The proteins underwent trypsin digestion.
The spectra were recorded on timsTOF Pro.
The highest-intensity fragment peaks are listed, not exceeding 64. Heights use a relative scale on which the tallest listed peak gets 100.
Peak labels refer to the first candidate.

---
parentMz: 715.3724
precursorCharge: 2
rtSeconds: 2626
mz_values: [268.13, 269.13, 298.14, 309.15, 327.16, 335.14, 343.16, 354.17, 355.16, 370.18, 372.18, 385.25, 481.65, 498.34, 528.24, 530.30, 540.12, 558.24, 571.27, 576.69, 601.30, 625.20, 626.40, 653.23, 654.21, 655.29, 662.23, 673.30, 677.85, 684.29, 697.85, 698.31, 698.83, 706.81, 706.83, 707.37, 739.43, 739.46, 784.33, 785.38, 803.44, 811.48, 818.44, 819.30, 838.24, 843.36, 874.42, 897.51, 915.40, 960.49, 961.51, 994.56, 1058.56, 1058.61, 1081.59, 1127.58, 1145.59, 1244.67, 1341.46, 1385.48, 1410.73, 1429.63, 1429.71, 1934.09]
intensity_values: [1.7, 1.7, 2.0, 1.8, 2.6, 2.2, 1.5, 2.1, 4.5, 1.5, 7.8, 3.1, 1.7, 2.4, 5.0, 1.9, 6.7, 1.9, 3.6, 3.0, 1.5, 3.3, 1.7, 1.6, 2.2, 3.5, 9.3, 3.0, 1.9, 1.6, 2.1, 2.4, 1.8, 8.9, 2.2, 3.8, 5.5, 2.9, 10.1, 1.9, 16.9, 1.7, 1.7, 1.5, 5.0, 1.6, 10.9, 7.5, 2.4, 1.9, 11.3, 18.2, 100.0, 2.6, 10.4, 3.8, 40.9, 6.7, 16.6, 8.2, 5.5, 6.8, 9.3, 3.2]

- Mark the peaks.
  385.25 y3; 498.34 y4; 803.44 y7; 961.51 y9; 1058.56 y10; 1145.59 y11; 1244.67 y12; 372.18 b4; 785.38 b9; 897.51 y9-CH4SO; 994.56 y10-CH4SO; 1081.59 y11-CH4SO; 1127.58 y11-H2O; 677.85 y13-H2O++; 268.13 b3-NH3; 354.17 b4-H2O; 355.16 b4-NH3

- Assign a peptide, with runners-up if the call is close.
  GQVSPSASAM[+15.9949]LPLR (very strong)

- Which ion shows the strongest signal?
  The identity of the m/z 1058.56 peak is y10: the last 10 residues (PSASAMLPLR), charge 1+.